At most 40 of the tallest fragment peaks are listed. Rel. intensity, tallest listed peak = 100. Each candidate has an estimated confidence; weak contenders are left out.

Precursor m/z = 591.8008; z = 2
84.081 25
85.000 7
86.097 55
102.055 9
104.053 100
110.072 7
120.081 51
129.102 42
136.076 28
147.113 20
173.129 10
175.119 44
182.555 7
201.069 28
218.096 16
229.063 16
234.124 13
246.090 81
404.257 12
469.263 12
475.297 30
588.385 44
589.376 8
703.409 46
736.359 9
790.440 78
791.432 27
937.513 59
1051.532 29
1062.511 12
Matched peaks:
175.119,y1 +R
404.257,y3 +TK
475.297,y4 +A
588.385,y5 +L
703.409,y6 +D
790.440,y7 +S
937.513,y8 +F
469.263,y8++
1051.532,y9 +N
246.090,b2 +MN
229.063,b2-NH3
218.096,a2
84.081,imm K-NH3
86.097,imm L/I
104.053,imm M
120.081,imm F
Potential peptides:
1. MNFSDLATKR	very strong
Modified residues: none
Share of listed intensity explained: 76%
Organism: Pseudoramibacter alactolyticus
Termini: one end was not made by the enzyme
Order taken from the database: T8-K9

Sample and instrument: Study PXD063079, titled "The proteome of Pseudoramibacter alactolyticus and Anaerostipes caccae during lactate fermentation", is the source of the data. Organisms in this study: Anaerostipes caccae and Pseudoramibacter alactolyticus. Sample details: material: cells; time: mid-exponential phase. The proteins were cleaved with trypsin. These are HCD spectra acquired on Q Exactive.